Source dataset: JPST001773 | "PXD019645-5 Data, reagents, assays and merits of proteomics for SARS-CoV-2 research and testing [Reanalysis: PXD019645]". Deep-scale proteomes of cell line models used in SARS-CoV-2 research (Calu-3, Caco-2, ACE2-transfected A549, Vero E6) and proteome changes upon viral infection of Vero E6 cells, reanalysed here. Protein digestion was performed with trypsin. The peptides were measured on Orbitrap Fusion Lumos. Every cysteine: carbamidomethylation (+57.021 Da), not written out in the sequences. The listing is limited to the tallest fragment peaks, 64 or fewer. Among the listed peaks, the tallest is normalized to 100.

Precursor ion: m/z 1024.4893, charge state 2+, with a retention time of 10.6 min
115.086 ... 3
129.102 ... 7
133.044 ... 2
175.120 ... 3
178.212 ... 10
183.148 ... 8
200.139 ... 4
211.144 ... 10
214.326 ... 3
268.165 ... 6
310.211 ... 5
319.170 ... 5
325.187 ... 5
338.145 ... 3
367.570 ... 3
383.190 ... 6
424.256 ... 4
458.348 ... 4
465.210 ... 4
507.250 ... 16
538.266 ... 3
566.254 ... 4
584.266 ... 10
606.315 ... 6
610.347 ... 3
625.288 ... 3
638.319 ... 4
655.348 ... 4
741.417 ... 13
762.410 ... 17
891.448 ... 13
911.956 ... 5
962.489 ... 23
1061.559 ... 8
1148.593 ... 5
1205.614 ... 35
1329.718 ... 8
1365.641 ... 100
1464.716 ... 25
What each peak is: 1365.641 is y14+ | 1205.614 is y13+ | 1464.716 is y15+ | 962.489 is y10+ | 762.410 is y8+ | 507.250 is y5+ | 891.448 is y9+ | 584.266 is b7+ | 211.144 is PL internal | 1061.559 is y11+ | 183.148 is PL-CO internal | 268.165 is GPL internal | 606.315 is y6+ | 319.170 is y3+ | 325.187 is GGPL internal | 310.211 is PLV internal | 1148.593 is y12+ | 566.254 is b7-H2O+ | 175.120 is y1+ | 133.044 is immonium C(cam)
Plausible peptides:
* GDSGGPLVCGSVAEGVVTSGSR	very high
Modified residues: only the fixed ones
Chemical formula: C82H138N26O33S
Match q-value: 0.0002